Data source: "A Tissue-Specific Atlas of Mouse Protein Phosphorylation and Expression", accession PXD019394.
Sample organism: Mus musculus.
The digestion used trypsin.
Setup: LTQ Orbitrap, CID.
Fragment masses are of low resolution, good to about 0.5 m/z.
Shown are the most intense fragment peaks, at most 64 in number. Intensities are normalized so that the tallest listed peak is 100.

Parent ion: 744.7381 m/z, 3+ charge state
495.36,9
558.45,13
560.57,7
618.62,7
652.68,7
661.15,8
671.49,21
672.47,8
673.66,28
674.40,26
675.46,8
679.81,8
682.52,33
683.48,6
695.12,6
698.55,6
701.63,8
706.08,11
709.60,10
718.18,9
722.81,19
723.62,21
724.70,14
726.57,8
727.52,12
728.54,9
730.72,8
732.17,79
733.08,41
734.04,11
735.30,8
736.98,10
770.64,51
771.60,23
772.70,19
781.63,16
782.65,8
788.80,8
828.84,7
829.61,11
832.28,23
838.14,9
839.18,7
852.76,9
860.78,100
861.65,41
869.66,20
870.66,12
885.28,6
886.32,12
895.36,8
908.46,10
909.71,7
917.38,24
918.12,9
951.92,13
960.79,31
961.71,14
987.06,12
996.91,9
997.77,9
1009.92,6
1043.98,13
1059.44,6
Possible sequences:
  LGAASLGSNDPETQVVLINAIK and a sodium ion in place of a proton (+21.982 Da), position not fixed by the fragments [0.90]
From protein: Talin-2 (Tln2, Q71LX4)
Peak assignments: b6-18 (495.36), y5 (558.45), y6 (671.49), y6 iso1 (672.47), b14(2+) (682.52), b15(2+) (732.17), y7 (770.64), y7 iso1 (771.60), b16(2+) (781.63), y14(2+) (788.80), y15(2+) (832.28), b17(2+) (838.14), y16(2+) (860.78), y8 (869.66), y8 iso1 (870.66), y17(2+) (917.38), y18(2+) (960.79), b20(2+) or y19-18(2+) (987.06)